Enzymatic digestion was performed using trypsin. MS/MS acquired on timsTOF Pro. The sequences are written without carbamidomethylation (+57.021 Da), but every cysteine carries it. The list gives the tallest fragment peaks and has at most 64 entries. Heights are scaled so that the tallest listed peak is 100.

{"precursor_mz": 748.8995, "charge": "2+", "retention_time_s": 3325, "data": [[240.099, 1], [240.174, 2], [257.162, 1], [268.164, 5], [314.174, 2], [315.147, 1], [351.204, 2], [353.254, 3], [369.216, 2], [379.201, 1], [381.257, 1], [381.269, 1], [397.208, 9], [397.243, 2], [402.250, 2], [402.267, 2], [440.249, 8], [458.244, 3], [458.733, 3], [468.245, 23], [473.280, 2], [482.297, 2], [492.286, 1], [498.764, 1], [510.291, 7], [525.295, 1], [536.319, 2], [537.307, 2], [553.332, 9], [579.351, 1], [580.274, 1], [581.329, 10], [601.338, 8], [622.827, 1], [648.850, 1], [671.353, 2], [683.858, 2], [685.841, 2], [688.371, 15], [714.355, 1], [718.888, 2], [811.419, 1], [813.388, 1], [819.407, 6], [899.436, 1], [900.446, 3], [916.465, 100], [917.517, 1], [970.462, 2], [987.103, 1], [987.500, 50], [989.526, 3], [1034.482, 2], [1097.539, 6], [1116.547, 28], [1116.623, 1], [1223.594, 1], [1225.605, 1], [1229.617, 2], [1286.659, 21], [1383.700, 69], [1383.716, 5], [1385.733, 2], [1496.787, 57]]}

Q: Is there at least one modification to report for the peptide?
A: No modification to report.

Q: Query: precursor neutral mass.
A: Subtract 1.00728 from the m/z and multiply the result by 2: 1495.784 Da.

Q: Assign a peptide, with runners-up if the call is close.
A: IPGLEAPMSQAQVR - secure

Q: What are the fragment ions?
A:
y3: 402.250
y4: 473.280
y5: 601.338
y6: 688.371
y7: 819.407
y8: 916.465
y8 2+: 458.733
y9: 987.500
y10: 1116.547
y11: 1229.617
y12: 1286.659
y13: 1383.700
b3: 268.164
b4: 381.257
b5: 510.291
b6: 581.329
b12: 1223.594
y2-NH3: 257.162
y6-NH3: 671.353
y8-NH3: 899.436
y9-NH3: 970.462
b5-H2O: 492.286
a3: 240.174
a4: 353.254
a5: 482.297
a6: 553.332
p: 1496.787
internal-PGLE: 397.208
internal-PGLEA: 468.245

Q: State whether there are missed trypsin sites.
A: Zero missed sites.

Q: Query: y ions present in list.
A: y3, y4, y5, y6, y7, y8, y9, y10, y11, y12 and y13.

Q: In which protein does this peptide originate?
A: Coagulation factor VIIi (F7, A0A674EQV7, Salmo trutta), residues 174 to 187.